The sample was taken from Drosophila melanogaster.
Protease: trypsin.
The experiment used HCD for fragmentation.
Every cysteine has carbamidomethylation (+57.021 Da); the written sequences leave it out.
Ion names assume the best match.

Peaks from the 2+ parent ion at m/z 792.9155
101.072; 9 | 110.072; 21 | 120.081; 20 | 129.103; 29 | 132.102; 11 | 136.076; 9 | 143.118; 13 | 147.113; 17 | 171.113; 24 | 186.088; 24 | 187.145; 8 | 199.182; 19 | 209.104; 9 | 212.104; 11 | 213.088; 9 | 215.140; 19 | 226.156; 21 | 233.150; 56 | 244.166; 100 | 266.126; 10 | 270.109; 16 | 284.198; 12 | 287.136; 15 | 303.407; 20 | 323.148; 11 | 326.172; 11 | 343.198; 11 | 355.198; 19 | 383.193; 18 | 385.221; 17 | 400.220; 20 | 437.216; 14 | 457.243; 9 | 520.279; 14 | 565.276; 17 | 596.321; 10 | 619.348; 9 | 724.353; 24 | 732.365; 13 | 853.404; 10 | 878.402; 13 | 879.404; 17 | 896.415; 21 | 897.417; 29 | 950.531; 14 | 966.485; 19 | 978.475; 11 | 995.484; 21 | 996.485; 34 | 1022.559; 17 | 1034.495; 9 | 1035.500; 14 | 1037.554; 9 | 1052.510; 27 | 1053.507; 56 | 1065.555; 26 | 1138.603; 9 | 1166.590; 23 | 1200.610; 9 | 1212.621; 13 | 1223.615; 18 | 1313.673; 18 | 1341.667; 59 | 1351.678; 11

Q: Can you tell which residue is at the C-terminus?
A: Lysine, written K.

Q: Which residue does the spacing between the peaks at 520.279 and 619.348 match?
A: The interval measures 99.069 and matches valine (V), residue mass 99.068.

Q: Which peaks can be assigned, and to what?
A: y1 +K = 147.113 | y2 +P = 244.166 | y4 +FE = 520.279 | y5 +V = 619.348 | y10 = 1200.610 | b3 +IRD = 385.221 | b5 +PN = 596.321 | b7 +PC = 853.404 | b8 +I = 966.485 | b9 +V = 1065.555 | b10 +F = 1212.621 | b11 +E = 1341.667 | y1-H2O = 129.103 | y2-H2O = 226.156 | y3-H2O = 355.198 | a9 = 1037.554 | a11 = 1313.673 | Imm-F = 120.081

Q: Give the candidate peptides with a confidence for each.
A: IRDPNPCIVFEPK (confidence 0.99)

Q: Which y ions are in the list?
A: y1, y2, y4, y5 and y10.